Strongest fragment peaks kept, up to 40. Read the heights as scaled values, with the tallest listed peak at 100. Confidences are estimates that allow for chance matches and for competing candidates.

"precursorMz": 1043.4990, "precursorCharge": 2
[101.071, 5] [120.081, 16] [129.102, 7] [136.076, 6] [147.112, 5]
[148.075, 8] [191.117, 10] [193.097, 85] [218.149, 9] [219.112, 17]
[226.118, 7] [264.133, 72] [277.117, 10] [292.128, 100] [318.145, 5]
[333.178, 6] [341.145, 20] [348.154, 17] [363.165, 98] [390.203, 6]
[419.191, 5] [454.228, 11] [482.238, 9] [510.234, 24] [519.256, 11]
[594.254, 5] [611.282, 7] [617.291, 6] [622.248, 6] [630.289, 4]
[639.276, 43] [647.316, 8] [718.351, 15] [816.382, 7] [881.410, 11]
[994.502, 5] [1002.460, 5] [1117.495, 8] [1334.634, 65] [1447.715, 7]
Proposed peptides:
1) [Carbamidomethyl]-YAAFEIPQDIYAQWDAK	moderate
Measured neutral mass: 2084.983 Da
Fragment matches:
m/z 101.07: immonium Q
m/z 120.08: immonium F
m/z 129.10: y1-H2O
m/z 136.08: immonium Y
m/z 147.11: y1
m/z 191.12: int AF-CO
m/z 193.10: a1
m/z 218.15: y2
m/z 219.11: int AF
m/z 226.12: int PQ
m/z 264.13: a2
m/z 277.12: int FE
m/z 292.13: b2
m/z 333.18: y3
m/z 341.15: int PQD
m/z 348.15: int AFE
m/z 363.17: b3
m/z 390.20: int FEI
m/z 419.19: int AAFE
m/z 454.23: int IPQD
m/z 482.24: a4
m/z 510.23: b4
m/z 519.26: y4
m/z 611.28: a5
m/z 617.29: int PQDIY
m/z 630.29: y5-NH3
m/z 639.28: b5
m/z 647.32: y5
m/z 718.35: y6
m/z 881.41: y7
m/z 994.50: y8
m/z 1334.63: y11
m/z 1447.72: y12

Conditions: Peptides were produced with trypsin as the protease. The measurements used Q Exactive HF as the mass spectrometer and HCD for fragmentation.